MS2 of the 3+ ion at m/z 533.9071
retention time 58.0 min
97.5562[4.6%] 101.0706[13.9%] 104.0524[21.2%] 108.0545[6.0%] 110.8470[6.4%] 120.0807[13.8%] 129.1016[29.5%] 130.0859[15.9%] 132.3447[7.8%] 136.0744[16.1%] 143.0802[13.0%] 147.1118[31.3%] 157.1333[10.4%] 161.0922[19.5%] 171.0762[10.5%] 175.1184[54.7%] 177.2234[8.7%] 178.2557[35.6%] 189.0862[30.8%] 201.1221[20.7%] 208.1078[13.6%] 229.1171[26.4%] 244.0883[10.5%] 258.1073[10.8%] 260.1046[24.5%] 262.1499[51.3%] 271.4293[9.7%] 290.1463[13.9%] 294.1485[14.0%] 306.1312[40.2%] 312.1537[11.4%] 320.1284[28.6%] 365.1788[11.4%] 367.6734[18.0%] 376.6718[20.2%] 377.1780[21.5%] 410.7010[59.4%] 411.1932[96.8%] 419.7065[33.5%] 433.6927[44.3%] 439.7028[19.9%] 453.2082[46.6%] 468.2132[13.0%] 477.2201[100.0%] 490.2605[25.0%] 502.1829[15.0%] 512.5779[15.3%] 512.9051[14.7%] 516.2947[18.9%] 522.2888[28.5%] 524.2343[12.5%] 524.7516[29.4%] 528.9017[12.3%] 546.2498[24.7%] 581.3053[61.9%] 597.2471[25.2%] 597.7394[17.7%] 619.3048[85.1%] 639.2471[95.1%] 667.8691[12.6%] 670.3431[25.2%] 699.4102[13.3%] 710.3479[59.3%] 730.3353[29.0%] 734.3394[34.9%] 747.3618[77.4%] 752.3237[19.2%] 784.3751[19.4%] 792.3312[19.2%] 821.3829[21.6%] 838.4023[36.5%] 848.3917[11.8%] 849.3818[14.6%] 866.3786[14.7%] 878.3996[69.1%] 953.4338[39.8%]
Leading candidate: DDRDHINPDDLM(ox)K
Certainty: 99%
Mods: oxidation on M12
Calculated monoisotopic mass: 1598.6995 Da
Mass error: -0.0 ppm
Intensity explained: 23%
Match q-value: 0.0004
Residues whose order the peaks leave open: D1-D4, P8-D10
Fragment assignments:
M immonium: 104.0524
y1-H2O: 129.1016
y1-NH3: 130.0859
y1: 147.1118
y2: 294.1485
b5 2+: 320.1284
y6 2+: 367.6734
b6 2+: 376.6718
b7 2+: 433.6927
b4: 502.1829
precursor-CH4SO 3+: 512.5779
b10 2+: 597.2471
b5: 639.2471
y6-CH4SO: 670.3431
y6: 734.3394
b6: 752.3237
y7: 848.3917
b7: 866.3786

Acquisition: Proteins were proteolysed with trypsin. How were the ions fragmented? By HCD.